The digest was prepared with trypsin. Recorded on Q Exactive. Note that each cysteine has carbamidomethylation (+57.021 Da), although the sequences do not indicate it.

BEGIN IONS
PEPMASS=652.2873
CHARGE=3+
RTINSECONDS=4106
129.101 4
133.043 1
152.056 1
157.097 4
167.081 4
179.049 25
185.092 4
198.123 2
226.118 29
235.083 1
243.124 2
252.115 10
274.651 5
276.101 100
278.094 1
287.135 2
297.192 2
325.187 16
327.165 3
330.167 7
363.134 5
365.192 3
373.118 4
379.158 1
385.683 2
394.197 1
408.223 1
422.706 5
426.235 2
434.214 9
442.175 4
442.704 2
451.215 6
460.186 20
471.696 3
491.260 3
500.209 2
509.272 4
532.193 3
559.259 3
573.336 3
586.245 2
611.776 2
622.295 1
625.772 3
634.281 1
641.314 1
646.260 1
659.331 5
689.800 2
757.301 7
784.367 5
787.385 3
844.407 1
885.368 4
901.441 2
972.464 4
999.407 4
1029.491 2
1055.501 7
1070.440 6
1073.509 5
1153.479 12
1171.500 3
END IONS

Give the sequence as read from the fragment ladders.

The precursor sits at m/z 652.2873 with charge 3+, so the neutral mass is 1953.840 Da.

y series (read from the C-terminus; start 19.018, water plus a proton):
y1 179.049: +160.031 = C(+57.02)
y2 276.101: +97.052 = P
y3 363.134: +87.033 = S
y4 460.186: +97.052 = P
y5 559.259: +99.073 = V
y7 784.367: +225.108 = a gap that could be P + Q
MH+ exceeds the last y ion by 1170.48, corresponding to a stretch of undetermined residues

b ladder, starting at 1.007 for a proton, read from the N-terminus:
b 365.192: +364.185 = a stretch of undetermined residues
b 532.193: +167.001 = S(+79.97)
b 757.301: +225.108 = a gap that could be P + Q
b 885.368: +128.067 = Q
b 999.407: +114.039 = perhaps N, or G + G
b 1070.440: +71.033 = A
b 1171.500: +101.060 = T

Putting the steps together: <364.185>S[Phospho]<225.108>Q<114.039>AT<225.108>VPSPC. This is not a full sequence.

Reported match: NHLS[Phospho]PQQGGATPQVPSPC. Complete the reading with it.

NHL accounts for the 364.185 gap (calc. 364.186).
PQ accounts for the 225.108 gap (calc. 225.111).
GG accounts for the 114.039 gap (calc. 114.043).
PQ accounts for the 225.108 gap (calc. 225.111).
The peptide's calculated mass is 1953.840 Da.

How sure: near certain
Assigned peaks:
  133.043 immonium C(cam)
  157.097 internal PS-CO
  167.081 internal PS-H2O
  179.049 y1
  185.092 internal PS
  198.123 internal PQ-CO
  226.118 internal PQ
  235.083 b2-NH3
  276.101 y2
  287.135 internal GGAT
  325.187 internal PQV
  327.165 internal TPQ
  330.167 b6-H3PO4++
  363.134 y3
  365.192 b3
  379.158 b6++
  394.197 b7-H3PO4++
  422.706 b8-H3PO4++
  426.235 internal TPQV
  434.214 b4-H3PO4
  442.175 y4-H2O
  451.215 b9-H3PO4++
  460.186 y4
  471.696 b8++
  500.209 b9++
  509.272 internal PQVPS
  532.193 b4
  559.259 y5
  586.245 b11++
  625.772 b12-H2O++
  659.331 b6-H3PO4
  689.800 b13-H2O++
  757.301 b6
  784.367 y7
  787.385 b7-H3PO4
  844.407 b8-H3PO4
  885.368 b7
  901.441 b9-H3PO4
  972.464 b10-H3PO4
  999.407 b9
  1070.440 b10
  1073.509 b11-H3PO4
  1153.479 b11-H2O
  1171.500 b11